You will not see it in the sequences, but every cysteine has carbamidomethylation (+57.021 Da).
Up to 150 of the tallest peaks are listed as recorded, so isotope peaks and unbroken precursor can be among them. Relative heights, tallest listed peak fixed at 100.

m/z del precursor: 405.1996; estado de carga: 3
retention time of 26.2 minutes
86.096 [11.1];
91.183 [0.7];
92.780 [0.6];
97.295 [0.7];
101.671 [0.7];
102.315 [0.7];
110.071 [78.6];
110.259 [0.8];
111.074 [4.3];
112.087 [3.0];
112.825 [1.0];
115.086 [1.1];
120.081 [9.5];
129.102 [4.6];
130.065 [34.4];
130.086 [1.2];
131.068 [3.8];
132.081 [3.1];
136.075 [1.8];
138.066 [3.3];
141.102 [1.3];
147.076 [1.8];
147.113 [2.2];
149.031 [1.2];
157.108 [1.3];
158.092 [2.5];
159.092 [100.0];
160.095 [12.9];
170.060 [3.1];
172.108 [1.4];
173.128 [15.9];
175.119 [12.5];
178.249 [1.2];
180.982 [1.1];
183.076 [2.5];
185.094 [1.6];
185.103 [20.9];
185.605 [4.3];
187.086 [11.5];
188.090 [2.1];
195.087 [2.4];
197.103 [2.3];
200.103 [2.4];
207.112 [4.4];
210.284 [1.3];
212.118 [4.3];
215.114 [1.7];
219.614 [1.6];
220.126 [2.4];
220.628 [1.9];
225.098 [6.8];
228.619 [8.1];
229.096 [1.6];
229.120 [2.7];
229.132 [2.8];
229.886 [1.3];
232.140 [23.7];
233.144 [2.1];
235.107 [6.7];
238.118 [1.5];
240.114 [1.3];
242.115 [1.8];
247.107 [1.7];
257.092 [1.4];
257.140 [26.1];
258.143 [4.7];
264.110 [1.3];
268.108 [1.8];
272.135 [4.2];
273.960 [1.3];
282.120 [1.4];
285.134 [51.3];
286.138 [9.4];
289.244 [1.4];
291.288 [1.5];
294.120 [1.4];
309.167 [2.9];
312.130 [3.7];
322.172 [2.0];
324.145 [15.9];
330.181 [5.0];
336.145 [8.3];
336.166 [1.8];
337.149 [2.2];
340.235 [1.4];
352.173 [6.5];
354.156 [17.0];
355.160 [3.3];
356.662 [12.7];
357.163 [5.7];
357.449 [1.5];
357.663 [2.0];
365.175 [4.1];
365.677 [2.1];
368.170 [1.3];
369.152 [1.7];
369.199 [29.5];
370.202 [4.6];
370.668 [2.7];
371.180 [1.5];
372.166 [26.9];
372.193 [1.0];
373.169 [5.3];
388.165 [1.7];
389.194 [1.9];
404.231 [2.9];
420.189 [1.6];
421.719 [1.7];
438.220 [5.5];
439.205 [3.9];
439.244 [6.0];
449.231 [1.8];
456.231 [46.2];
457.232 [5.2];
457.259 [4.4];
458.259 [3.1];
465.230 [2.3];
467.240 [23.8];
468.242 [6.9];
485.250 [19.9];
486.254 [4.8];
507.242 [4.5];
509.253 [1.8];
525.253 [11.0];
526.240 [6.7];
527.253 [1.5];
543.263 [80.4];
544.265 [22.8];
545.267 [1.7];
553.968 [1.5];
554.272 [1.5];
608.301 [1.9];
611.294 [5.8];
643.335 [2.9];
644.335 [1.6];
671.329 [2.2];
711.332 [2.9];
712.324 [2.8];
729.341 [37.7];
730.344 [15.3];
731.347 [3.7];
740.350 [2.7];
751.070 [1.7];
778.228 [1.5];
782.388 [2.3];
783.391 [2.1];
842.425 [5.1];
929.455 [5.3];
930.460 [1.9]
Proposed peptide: HFSIWSSHGR
Confidence in the match: confident, 99%
Modifications: none
Calculated monoisotopic mass: 1212.5788 Da
Error: -1.5 ppm
Explained intensity: 79%
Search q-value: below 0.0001
Measured neutral mass: 1212.577 Da
Order not shown by the fragments: H1-F2
Marked peaks: y1 175.119 | y2 232.140 | y3 369.199 | y3++ 185.103 | y4 456.231 | y4++ 228.619 | y5 543.263 | y5++ 272.135 | y6 729.341 | y6++ 365.175 | y7 842.425 | y7++ 421.719 | y8 929.455 | y8++ 465.230 | b2 285.134 | b3 372.166 | b4 485.250 | b5 671.329 | b5++ 336.166 | y1-H2O 157.108 | y1-NH3 158.092 | y2-NH3 215.114 | y3-NH3 352.173 | y4-H2O 438.220 | y4-NH3 439.205 | y4-H2O++ 219.614 | y5-H2O 525.253 | y5-NH3 526.240 | y6-H2O 711.332 | y6-NH3++ 356.662 | b3-H2O 354.156 | b4-H2O 467.240 | b6-H2O 740.350 | a2 257.140 | a4 457.259 | a5 643.335 | int HG 195.087 | int SH-CO 197.103 | int FS-CO 207.112 | int SH 225.098 | int FS 235.107 | int SHG-H2O 264.110 | int SHG 282.120 | int SSH-H2O 294.120 | int SSH 312.130 | int SSHG 369.152 | imm(L/I) 86.096 | imm(H) 110.071 | imm(R-NH3) 112.087 | imm(F) 120.081 | imm(W) 159.092 | imm(H) M+1 111.074 | imm(W) M+1 160.095 | y3++ M+1 185.605 | y4++ M+1 229.120 | y2 M+1 233.144 | a2 M+1 258.143 | b2 M+1 286.138 | b3-H2O M+1 355.160 | y6-NH3++ M+1 357.163 | y6-NH3++ M+2 357.663 | y6++ M+1 365.677 | y3 M+1 370.202 | b3 M+1 373.169 | y4 M+1 457.232 | b4-H2O M+1 468.242 | b4 M+1 486.254 | y5 M+1 544.265 | y5 M+2 545.267 | a5 M+1 644.335 | y6 M+1 730.344 | y6 M+2 731.347 | y8 M+1 930.460

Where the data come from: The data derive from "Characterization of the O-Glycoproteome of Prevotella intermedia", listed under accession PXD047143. The sample derives from Prevotella intermedia ATCC 25611 = DSM 20706. Recorded for this sample: strain: ATCC 25611. Enzyme: trypsin. MS used: Orbitrap Fusion Lumos.